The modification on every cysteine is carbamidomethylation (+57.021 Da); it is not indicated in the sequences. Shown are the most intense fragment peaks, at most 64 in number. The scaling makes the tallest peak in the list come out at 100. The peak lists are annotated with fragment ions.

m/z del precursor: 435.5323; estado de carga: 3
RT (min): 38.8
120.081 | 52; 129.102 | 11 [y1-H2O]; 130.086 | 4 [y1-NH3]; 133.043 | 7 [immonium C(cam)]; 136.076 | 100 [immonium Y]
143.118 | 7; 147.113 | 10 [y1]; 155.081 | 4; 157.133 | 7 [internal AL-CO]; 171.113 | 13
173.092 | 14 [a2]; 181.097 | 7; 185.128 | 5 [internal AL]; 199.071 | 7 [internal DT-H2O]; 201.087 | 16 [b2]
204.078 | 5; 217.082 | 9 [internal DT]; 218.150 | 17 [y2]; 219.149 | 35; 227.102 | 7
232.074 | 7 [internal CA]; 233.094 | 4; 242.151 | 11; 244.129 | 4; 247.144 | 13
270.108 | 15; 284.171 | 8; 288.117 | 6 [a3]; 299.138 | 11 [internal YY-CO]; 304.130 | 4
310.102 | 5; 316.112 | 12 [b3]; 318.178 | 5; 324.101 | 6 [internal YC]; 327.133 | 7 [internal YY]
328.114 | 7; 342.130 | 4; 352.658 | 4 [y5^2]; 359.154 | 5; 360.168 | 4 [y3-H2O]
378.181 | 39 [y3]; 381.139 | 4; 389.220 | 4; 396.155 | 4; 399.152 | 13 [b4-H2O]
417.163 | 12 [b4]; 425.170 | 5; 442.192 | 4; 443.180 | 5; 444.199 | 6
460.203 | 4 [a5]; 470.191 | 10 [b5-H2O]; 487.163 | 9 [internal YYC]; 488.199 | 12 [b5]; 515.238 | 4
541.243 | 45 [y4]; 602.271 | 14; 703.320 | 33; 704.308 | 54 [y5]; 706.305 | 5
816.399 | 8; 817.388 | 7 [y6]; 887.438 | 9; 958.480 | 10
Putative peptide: AEDTALYYCAK (prob. 0.99)
Modified residues: only the fixed ones | Formula: C57H85N13O20S | Monoisotopic mass: 1303.5755 Da | Cleavages seen: 9 of 10 | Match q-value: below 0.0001 | Observed mass: 1303.575 Da | Order not fixed by the main ion series: A1-E2

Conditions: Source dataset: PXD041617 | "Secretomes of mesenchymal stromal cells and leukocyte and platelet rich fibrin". The sample under study is from Homo sapiens. The peptides come from proteins digested with trypsin. MS2 spectra: HCD, acquired on LTQ Orbitrap Elite.